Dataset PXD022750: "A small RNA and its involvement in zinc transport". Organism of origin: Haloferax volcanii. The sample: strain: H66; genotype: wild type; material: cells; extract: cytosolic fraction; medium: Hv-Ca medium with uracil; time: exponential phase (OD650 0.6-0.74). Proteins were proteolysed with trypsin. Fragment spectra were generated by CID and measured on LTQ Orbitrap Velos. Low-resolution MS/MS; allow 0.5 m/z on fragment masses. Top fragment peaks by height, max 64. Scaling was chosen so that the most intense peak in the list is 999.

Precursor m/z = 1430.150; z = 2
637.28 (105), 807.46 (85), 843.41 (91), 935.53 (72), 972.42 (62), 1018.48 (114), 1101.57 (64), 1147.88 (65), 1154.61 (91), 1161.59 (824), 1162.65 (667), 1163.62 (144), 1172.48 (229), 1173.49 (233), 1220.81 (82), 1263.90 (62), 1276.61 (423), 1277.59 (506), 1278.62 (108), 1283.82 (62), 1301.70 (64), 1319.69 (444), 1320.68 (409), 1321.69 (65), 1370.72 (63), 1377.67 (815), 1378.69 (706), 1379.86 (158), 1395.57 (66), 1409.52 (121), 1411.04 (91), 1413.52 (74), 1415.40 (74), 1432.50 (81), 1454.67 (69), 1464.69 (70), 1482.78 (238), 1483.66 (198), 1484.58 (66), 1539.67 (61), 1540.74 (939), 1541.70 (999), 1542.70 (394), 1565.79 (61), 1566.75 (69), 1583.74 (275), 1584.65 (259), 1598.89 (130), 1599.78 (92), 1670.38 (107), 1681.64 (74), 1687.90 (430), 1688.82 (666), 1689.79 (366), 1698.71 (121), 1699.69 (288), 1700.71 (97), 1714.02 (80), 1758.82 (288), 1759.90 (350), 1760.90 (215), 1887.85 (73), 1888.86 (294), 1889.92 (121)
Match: GVEDEIEAEEAFYTDPEQAVEFVDK (0.90)
Modifications: none | Elemental formula: C126H183N27O49 | Calculated mass: 2858.2658 Da | Matched intensity: 65% | Cleavages seen: 11 of 24 | Protein match: Fructose-bisphosphate aldolase class 2 (fba, D4GYE0) | Residues: 153-177 | Species: Haloferax volcanii | Measured neutral mass: 2858.285 Da
Ions assigned: {"y5": 637.28, "y7": 807.46, "b8": 843.41, "y8": 935.53, "b9": 972.42, "b10": 1101.57, "b11-H2O": 1154.61, "y10": 1161.59, "y10 isotope": 1162.65, "b11": 1172.48, "y11": 1276.61, "b12-H2O": 1301.70, "b12": 1319.69, "b12 isotope": 1320.68, "y12": 1377.67, "y12 isotope": 1378.69, "a13": 1454.67, "b13-H2O": 1464.69, "b13": 1482.78, "b13 isotope": 1483.66, "y13": 1540.74, "y13 isotope": 1541.70, "b14-H2O": 1565.79, "b14-NH3": 1566.75, "b14": 1583.74, "b14 isotope": 1584.65, "y14": 1687.90, "b15": 1698.71, "y15": 1758.82, "y15 isotope": 1759.90, "y16": 1887.85}